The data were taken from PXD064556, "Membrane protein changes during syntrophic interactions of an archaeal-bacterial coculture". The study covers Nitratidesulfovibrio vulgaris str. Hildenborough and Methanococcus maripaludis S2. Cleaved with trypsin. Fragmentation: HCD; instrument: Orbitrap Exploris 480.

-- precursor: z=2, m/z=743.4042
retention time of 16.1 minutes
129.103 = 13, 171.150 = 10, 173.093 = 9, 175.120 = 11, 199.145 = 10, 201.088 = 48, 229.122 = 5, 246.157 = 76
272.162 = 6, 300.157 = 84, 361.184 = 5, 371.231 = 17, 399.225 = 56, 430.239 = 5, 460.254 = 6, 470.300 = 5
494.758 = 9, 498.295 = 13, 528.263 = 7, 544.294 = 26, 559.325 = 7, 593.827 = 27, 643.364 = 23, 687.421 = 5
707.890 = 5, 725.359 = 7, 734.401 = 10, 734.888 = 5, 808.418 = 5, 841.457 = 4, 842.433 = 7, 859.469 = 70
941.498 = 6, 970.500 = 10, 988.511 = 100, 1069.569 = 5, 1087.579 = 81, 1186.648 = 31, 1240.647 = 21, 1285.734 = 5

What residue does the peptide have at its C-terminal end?
Arginine (R)

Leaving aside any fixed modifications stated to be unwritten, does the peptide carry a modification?
The answer is yes: deamidation on N7.

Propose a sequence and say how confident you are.
AEVVVEN(+0.98)GKVVDAR
Probability: 90%

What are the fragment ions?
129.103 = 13 [?], 171.150 = 10 [int VV-CO], 173.093 = 9 [a2], 175.120 = 11 [y1], 199.145 = 10 [int VV], 201.088 = 48 [b2], 229.122 = 5 [?], 246.157 = 76 [y2]
272.162 = 6 [a3], 300.157 = 84 [b3], 361.184 = 5 [y3], 371.231 = 17 [a4], 399.225 = 56 [b4], 430.239 = 5 [y8²⁺], 460.254 = 6 [y4], 470.300 = 5 [a5]
494.758 = 9 [y9²⁺], 498.295 = 13 [b5], 528.263 = 7 [?], 544.294 = 26 [y10²⁺], 559.325 = 7 [y5], 593.827 = 27 [y11²⁺], 643.364 = 23 [y12²⁺], 687.421 = 5 [y6]
707.890 = 5 [y13²⁺], 725.359 = 7 [?], 734.401 = 10 [prec-H2O²⁺], 734.888 = 5 [prec-NH3²⁺], 808.418 = 5 [?], 841.457 = 4 [y8-H2O], 842.433 = 7 [y8-NH3], 859.469 = 70 [y8]
941.498 = 6 [?], 970.500 = 10 [y9-H2O], 988.511 = 100 [y9], 1069.569 = 5 [y10-H2O], 1087.579 = 81 [y10], 1186.648 = 31 [y11], 1240.647 = 21 [b12], 1285.734 = 5 [?]

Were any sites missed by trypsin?
1 missed: after K9.